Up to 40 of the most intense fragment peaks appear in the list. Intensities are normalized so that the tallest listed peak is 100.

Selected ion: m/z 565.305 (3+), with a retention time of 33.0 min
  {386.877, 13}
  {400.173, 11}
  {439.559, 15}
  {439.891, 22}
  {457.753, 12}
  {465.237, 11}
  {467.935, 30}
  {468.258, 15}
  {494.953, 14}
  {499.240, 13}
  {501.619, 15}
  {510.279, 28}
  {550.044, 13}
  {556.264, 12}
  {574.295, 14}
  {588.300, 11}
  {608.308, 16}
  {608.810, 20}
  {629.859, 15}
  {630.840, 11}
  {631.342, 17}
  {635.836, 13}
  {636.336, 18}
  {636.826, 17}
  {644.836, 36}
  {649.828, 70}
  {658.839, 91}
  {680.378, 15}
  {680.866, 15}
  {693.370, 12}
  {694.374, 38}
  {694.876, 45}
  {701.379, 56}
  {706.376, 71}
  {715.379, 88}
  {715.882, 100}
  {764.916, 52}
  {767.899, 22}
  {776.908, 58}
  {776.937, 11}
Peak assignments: y13(2+) (776.908); b3 (400.173); b4 (499.240); b10(2+) (608.308); b11(2+) (658.839); b12(2+) (715.379); b13(2+) (764.916); y13-18(2+) (767.899); b11-18(2+) (649.828); b12-18(2+) (706.376); b10(2+)+i (608.810); b12(2+)+i (715.882)
Candidate: (ac)-VEEVQKHSVHTLVF - 0.99
Elemental formula: C77H120N20O23 | Intensity explained: 53% | Bonds covered: 7 of 13 | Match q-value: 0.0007

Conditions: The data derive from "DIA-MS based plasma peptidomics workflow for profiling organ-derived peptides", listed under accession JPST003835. Organism(s): Mus musculus. The sample: material: liver; extract: endogenous peptide extract. These are peptides measured without any protease digest. Spectra from timsTOF HT.